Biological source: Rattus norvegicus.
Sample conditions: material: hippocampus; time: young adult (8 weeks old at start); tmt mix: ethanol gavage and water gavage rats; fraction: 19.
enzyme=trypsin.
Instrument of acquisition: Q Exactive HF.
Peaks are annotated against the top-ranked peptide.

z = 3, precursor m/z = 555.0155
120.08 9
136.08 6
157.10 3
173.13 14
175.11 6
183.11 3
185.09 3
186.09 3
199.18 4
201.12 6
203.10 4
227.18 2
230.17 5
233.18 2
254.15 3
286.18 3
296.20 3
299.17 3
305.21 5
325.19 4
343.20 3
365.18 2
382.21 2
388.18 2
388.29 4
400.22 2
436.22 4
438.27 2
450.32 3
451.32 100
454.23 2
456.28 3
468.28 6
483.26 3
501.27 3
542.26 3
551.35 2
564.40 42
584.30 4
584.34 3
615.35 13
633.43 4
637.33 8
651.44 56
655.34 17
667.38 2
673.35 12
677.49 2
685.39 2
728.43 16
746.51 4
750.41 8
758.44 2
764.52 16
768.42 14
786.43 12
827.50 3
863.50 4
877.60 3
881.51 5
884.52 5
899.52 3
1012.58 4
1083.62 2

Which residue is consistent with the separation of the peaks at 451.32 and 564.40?
The separation is 113.08, consistent with leucine or isoleucine (L/I) at residue mass 113.08.

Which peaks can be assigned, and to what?
y1 +K(tmtpro) (451.32) | y2 +L (564.40) | y3 +S (651.44) | y4 +L (764.52) | y5 +L (877.60) | b2 +TT (203.10) | b4 +QG (388.18) | b5 +L (501.27) | b7 +TA (673.35) | b8 +L (786.43) | b9 +L (899.52) | y3-H2O (633.43) | y4-H2O (746.51) | b2-H2O (185.09) | b5-H2O (483.26) | b6-H2O (584.30) | b7-H2O (655.34) | b8-H2O (768.42) | b9-H2O (881.51) | a2 (175.11) | a8 (758.44) | LS-CO internal (173.13) | LS-H2O internal (183.11) | QG internal (186.09) | LL-CO internal (199.18) | LS internal (201.12) | LL internal (227.18) | LTA internal (286.18) | QGL internal (299.17) | GLTA internal (343.20) | TQGL internal (400.22) | intact tag (305.21)

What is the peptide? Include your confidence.
TTQGLTALLLSLK(tmtpro)
ID confidence: firm, 99%
Other candidates: none close

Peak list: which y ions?
y1, y2, y3, y4 and y5.

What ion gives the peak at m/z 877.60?
What appears at m/z 877.60 is y5, namely the last 5 residues (LLSLK), charge 1+.

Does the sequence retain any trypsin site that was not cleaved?
Zero missed sites.

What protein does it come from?
Vacuolar protein sorting-associated protein 45 (Vps45, O08700), residues 158 to 170.